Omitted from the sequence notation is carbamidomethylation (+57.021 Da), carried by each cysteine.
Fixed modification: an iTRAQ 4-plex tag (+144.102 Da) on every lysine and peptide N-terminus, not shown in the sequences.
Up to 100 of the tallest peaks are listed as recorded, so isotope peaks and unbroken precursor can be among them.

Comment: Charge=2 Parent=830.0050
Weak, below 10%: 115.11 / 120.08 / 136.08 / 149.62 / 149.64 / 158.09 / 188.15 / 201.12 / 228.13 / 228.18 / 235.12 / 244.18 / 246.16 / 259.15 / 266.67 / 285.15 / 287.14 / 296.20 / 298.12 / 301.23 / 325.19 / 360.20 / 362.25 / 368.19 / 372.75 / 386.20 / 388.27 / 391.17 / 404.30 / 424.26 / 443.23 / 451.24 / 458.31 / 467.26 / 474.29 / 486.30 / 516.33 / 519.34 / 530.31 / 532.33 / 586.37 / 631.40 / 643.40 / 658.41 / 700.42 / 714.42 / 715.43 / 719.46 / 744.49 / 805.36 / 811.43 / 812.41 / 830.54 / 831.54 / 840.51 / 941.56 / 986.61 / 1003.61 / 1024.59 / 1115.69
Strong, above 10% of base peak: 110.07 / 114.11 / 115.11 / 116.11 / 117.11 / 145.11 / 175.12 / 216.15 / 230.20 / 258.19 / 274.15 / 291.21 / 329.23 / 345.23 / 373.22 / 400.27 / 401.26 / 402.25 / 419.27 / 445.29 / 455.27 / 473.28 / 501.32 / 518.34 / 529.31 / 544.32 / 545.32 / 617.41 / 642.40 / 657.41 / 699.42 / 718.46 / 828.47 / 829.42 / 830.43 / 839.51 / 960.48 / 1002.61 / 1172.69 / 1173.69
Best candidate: LSQALGNITVVQK (near certain, 99%)
Modifications: only the fixed ones
Theoretical neutral mass: 1657.9970 Da
Intensity explained: 58%
Bond coverage: 11 of 12
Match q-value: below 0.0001
Source protein: ATP-dependent (S)-NAD(P)H-hydrate dehydratase (Naxd, Q9CZ42)
Residues whose order the peaks leave open: N7-I8
Assignments: 114.11 is reporter | 115.11 is reporter | 115.11 is reporter | 116.11 is reporter | 117.11 is reporter | 145.11 is cleaved tag | 230.20 is a1 | 258.19 is b1 | 285.15 is internal-LGN | 287.14 is internal-SQA | 291.21 is y1 | 345.23 is b2 | 386.20 is internal-GNIT | 401.26 is y2-18 | 402.25 is y2-17 | 419.27 is y2 | 445.29 is a3 | 455.27 is b3-18 | 473.28 is b3 | 474.29 is b3 M+1 | 501.32 is y3-17 | 516.33 is a4 | 518.34 is y3 | 519.34 is y3 M+1 | 544.32 is b4 | 545.32 is b4 M+1 | 617.41 is y4 | 657.41 is b5 | 658.41 is b5 M+1 | 714.42 is b6 | 715.43 is b6 M+1 | 718.46 is y5 | 719.46 is y5 M+1 | 941.56 is b8 | 1002.61 is y8 | 1003.61 is y8 M+1 | 1024.59 is b9-18 | 1115.69 is y9

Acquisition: This sample is of Mus musculus origin. Conditions of this sample: material: sperm; itraq mix: Cmtm4 knockout and wild type. Protease used: trypsin. Which instrument? Q Exactive.